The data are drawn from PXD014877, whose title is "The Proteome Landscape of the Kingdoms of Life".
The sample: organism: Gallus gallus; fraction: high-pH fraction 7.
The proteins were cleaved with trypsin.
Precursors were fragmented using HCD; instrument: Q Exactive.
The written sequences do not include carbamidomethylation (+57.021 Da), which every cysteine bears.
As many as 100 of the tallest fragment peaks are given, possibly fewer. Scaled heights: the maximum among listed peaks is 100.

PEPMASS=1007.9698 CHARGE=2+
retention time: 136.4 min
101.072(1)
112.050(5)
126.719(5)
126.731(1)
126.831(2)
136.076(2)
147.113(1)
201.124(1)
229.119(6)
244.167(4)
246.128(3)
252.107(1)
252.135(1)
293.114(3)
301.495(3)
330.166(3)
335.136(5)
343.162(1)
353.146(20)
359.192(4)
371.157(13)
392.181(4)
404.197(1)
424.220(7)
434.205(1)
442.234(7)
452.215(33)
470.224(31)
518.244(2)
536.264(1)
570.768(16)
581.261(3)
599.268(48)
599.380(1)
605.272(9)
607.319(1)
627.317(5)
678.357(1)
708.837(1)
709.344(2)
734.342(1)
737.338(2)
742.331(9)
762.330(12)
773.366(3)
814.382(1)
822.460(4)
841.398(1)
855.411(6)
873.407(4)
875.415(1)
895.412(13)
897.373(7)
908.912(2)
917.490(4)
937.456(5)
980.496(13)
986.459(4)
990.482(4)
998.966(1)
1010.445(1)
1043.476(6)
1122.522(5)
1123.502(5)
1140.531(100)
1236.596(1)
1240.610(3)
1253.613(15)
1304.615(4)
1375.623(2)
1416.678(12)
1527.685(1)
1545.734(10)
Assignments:
y1 +K	147.113
y2 +P	244.167
y3 +C	404.197
y4 +N	518.244
y5 +S	605.272
y6 +H	742.331
y7 +L	855.411
y8 +M	986.459
y9 +G	1043.476
y10 +P	1140.531
y10++	570.768
y11 +L	1253.613
y11++	627.317
y12 +Y	1416.678
y12++	708.837
y13 +E	1545.734
y13++	773.366
b4	371.157
b5 +V	470.224
b6 +E	599.268
b7 +Y	762.330
b8 +L	875.415
y10-H2O	1122.522
y10-NH3	1123.502
y11-NH3	1236.596
y14-NH3++	814.382
b4-H2O	353.146
b5-H2O	452.215
b6-H2O	581.261
a4	343.162
precursor-H2O++	998.966
internal TV	201.124
internal VE	229.119
internal EY	293.114
internal TVE	330.166
internal ASTV	359.192
internal VEY	392.181
internal PGMLH	536.264
imm(Q)	101.072
imm(Y)	136.076
y12++ 13C	709.344
Candidate: (-17.03)-QASTVEYLPGMLHSNCPK
Confidence: confident
Modifications: cyclisation to pyroglutamate on the N-terminus | Theoretical neutral mass: 2013.9288 Da | Precursor mass error: -1.9 ppm | Intensity explained: 78% | Backbone bonds with an ion: 14 of 17 | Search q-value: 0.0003 | Precursor neutral mass: 2013.925 Da | Stretches of unproven order: Q1-T4